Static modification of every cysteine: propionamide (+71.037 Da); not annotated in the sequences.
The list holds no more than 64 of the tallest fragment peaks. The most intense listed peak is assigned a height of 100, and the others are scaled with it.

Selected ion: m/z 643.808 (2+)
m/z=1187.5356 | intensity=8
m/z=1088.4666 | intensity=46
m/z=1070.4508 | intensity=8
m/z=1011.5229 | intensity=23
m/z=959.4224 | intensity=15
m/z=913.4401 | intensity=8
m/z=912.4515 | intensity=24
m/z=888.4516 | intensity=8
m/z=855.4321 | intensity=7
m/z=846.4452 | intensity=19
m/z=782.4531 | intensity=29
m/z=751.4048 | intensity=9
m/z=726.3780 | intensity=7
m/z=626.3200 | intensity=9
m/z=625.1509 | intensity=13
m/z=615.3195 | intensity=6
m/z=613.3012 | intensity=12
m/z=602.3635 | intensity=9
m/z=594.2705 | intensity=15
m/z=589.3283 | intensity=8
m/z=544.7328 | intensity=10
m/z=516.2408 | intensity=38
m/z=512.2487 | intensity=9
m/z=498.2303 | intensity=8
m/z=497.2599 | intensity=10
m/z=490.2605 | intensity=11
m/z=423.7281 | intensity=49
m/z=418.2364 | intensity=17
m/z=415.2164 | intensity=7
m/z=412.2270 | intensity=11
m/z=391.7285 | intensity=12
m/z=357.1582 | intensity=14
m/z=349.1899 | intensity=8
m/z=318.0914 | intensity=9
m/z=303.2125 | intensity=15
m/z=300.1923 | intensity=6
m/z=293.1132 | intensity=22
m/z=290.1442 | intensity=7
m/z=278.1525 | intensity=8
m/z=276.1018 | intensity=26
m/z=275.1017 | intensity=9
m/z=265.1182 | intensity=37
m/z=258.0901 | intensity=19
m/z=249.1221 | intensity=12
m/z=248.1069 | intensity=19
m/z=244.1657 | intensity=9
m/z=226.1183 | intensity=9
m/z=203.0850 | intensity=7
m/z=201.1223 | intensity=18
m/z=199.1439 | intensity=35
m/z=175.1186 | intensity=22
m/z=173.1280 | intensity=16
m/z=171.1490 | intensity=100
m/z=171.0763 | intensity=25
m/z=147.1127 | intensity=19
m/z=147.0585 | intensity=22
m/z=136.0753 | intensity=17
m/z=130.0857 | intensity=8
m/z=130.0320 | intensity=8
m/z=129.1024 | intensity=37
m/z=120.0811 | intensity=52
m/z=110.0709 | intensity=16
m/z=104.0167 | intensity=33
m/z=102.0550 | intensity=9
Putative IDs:
1. CTVGEITYAMK [0.99]
Theoretical neutral mass: 1285.6046 Da; Backbone bonds with an ion: 9 of 10; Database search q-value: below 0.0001; Protein: Methylmalonyl-CoA mutase, mitochondrial (MMUT, Q9GK13); Protein positions: 560-570; Precursor neutral mass: 1285.601 Da; Order not shown by the fragments: C1-T2
Fragment matches: 147.11 is y1 +K | 278.15 is y2 +M | 349.19 is y3 +A | 512.25 is y4 +Y | 613.30 is y5 +T | 726.38 is y6 +I | 855.43 is y7 +E | 912.45 is y8 +G | 1011.52 is y9 +V | 276.10 is b2 +CT | 129.10 is y1-H2O | 130.09 is y1-NH3 | 497.26 is y9-H2O(2+) | 258.09 is b2-H2O | 357.16 is b3-H2O | 147.06 is a1 | 248.11 is a2 | 102.06 is imm(E) | 136.08 is imm(Y)

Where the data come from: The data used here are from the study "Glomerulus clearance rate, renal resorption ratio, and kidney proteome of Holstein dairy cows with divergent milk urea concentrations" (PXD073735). Material from Bos taurus was analysed. Sample details: strain: German Holstein; material: kidney cortex and medulla; medium: total mixed ration, 15% crude protein. The proteins had been digested by trypsin. Instrument = Q Exactive HF.